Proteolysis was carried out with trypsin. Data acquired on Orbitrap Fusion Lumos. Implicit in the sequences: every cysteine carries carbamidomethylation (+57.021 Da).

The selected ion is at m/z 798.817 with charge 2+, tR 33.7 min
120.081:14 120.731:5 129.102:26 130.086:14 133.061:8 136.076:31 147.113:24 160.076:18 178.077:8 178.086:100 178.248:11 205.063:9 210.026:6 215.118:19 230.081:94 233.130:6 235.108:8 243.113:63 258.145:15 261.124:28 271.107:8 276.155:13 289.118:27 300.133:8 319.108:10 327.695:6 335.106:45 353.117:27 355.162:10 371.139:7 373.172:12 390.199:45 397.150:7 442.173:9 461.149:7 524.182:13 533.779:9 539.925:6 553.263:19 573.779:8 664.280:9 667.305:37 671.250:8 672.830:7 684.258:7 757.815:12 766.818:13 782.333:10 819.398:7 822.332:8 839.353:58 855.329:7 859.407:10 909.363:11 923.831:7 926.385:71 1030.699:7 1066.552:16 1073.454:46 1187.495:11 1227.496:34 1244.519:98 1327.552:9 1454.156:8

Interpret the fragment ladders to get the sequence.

The 2+ precursor at m/z 798.817 corresponds to a neutral mass of 1595.619 Da.

y ladder, read from the C-terminal end, beginning with water plus a proton (19.018):
y1 147.113: +128.095 = K
y2 276.155: +129.042 = E
y3 390.199: +114.044 = N
y4 553.263: +163.064 = Y
y5 667.305: +114.042 = N
y6 782.333: +115.028 = D
y7 839.353: +57.020 = G
y8 926.385: +87.032 = S
y9 1073.454: +147.069 = F
y10 1187.495: +114.041 = N
y11 1244.519: +57.024 = G
Remainder from the last y ion to MH+: 352.11 = a gap, left open

Beginning at a proton (1.007), read the b ions from the N-terminus:
b 353.117: +352.110 = a gap, left open
b 524.182: +171.065 = a gap consistent with G + N
b 671.250: +147.068 = F

Partial sequence: {352.110}GNFSGDNYNEK.

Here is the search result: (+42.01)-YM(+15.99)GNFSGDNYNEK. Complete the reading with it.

352.110: (+42.01)-YM(+15.99), 352.109 by calculation
The peptide's calculated mass is 1595.620 Da.

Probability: 0.85
Ion assignments: 147.113 (y1), 276.155 (y2), 390.199 (y3), 553.263 (y4), 667.305 (y5), 782.333 (y6), 839.353 (y7), 926.385 (y8), 1073.454 (y9), 1187.495 (y10), 1244.519 (y11), 353.117 (b2), 524.182 (b4), 671.250 (b5), 129.102 (y1-H2O), 130.086 (y1-NH3), 258.145 (y2-H2O), 373.172 (y3-NH3), 822.332 (y7-NH3), 909.363 (y8-NH3), 1227.496 (y11-NH3), 1327.552 (y12-CH4SO), 289.118 (b2-CH4SO), 335.106 (b2-H2O), 178.086 (a1), 766.818 (precursor-CH4SO++), 205.063 (int M(+15.99)G), 235.108 (int FS), 319.108 (int M(+15.99)GN), 120.081 (imm. F), 136.076 (imm. Y)